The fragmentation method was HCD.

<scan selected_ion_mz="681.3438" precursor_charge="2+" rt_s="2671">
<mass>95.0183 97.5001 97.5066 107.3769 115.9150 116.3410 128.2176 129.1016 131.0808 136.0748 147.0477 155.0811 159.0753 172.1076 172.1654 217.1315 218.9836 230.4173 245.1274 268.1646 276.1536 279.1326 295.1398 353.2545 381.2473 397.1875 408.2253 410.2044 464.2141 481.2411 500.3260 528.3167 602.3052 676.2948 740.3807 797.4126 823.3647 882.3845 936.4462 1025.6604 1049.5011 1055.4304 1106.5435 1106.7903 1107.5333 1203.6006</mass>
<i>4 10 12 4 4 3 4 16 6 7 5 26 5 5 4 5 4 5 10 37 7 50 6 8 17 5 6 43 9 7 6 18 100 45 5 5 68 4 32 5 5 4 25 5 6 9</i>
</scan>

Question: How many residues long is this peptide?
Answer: Residues: 13.

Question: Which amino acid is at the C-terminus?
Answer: That is glutamate (E).

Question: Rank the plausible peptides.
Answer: SAPGLIFPDGMKE [99%]

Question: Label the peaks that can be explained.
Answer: a2 131.0808, int PG 155.0811, b2 159.0753, int FP-CO 217.1315, int FP 245.1274, int PGL 268.1646, y2 276.1536, b4-H2O 295.1398, int PGLI 381.2473, b5-H2O 408.2253, y4 464.2141, int PGLIF 528.3167, y11++ 602.3052, y6 676.2948, y7 823.3647, y8 936.4462, y10 1106.5435, y11 1203.6006

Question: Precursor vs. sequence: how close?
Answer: Taking 681.3421 as the calculated m/z, the error equals +2.5 ppm.

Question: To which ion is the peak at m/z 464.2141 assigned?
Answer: At m/z 464.2141 the ion is y4, which denotes the last 4 residues (GMKE), charge 1+.